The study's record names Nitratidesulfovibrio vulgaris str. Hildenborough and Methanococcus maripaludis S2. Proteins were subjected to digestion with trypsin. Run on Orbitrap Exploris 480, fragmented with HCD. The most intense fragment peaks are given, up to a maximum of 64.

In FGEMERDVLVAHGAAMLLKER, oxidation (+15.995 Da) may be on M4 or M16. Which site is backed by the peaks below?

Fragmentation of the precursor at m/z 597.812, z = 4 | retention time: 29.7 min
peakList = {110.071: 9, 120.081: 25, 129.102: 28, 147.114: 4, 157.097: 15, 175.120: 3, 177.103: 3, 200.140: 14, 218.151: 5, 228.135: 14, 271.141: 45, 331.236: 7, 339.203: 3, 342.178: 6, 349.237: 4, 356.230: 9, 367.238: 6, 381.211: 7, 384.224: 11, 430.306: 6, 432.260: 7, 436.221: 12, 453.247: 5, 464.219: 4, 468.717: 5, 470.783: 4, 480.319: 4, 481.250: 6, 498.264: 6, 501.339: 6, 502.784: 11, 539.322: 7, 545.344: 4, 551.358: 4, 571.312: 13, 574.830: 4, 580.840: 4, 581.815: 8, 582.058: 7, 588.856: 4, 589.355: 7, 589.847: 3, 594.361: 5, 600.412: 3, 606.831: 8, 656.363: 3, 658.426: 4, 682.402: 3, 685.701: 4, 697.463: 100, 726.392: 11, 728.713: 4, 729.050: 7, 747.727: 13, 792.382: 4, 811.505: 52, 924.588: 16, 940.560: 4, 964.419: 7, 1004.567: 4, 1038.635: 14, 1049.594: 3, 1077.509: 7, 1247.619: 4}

The peptide is FGEMERDVLVAHGAAM(ox)LLKER, with the modification on M16. There is a fit between y9++ at 502.784, y10++ at 571.312 and y11++ at 606.831 and M16, and none between y9++ at 502.784, y10++ at 571.312 and y11++ at 606.831 and M4.

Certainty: 0.99
Assigned peaks:
110.071 Imm-H
120.081 Imm-F
175.120 y1+
177.103 a2+
381.211 y10+++
432.260 y3+
470.783 y9-CH4SO++
502.784 y9++
545.344 y4+
571.312 y10++
574.830 y11-CH4SO++
581.815 precursor-CH4SO++++
606.831 y11++
656.363 y12++
658.426 y5+
685.701 y18+++
728.713 y19+++
729.050 y19+++ isotope
747.727 y20+++
792.382 b15++
940.560 y9-CH4SO+
964.419 b8+
1004.567 y9+
1077.509 b9+
1247.619 b11+
Apparently also in the isolation window: GVNLNPVAVIAK (2+, m/z 597.87): y1+ 147.114, b2+ 157.097, y2+ 218.151, b3+ 271.141, y3+ 331.236, b4+ 384.224, y4+ 430.306, y5+ 501.339, y6+ 600.412, y7+ 697.463, y8+ 811.505, y9+ 924.588, y10+ 1038.635